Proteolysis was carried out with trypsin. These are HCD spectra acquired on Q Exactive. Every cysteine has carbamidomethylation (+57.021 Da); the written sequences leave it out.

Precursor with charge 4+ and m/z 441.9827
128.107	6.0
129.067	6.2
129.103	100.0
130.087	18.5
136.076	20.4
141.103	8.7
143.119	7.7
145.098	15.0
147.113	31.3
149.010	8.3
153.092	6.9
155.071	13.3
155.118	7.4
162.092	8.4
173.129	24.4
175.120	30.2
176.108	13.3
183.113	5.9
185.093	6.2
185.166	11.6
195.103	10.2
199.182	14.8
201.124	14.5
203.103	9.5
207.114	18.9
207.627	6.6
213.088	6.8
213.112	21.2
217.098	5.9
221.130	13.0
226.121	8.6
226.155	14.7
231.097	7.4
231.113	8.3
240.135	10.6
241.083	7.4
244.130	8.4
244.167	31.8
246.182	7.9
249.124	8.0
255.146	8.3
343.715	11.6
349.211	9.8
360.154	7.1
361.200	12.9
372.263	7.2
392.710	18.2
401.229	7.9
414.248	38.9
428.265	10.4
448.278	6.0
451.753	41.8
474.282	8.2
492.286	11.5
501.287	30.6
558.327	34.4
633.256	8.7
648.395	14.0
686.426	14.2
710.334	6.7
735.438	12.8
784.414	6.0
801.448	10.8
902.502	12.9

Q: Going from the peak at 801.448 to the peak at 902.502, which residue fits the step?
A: Gap 101.054: threonine (T), residue mass 101.048.

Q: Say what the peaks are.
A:
129.10: y1-H2O
130.09: y1-NH3
147.11: y1
221.13: a2
226.16: y2-H2O
231.11: b2-H2O
244.17: y2
249.12: b2
343.72: y6^2+
360.15: b3-H2O
372.26: y3
401.23: y7^2+
451.75: y8^2+
492.29: y9-H2O^2+
501.29: y9^2+
558.33: y5
633.26: b6-H2O
686.43: y6
801.45: y7
902.50: y8

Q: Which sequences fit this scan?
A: FTEEGSIVTDKGEKPK - 99%

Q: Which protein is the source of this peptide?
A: PepSY domain-containing protein (KsCSTR_12210, Q1PY86, Kuenenia stuttgartiensis), residues 63 to 78.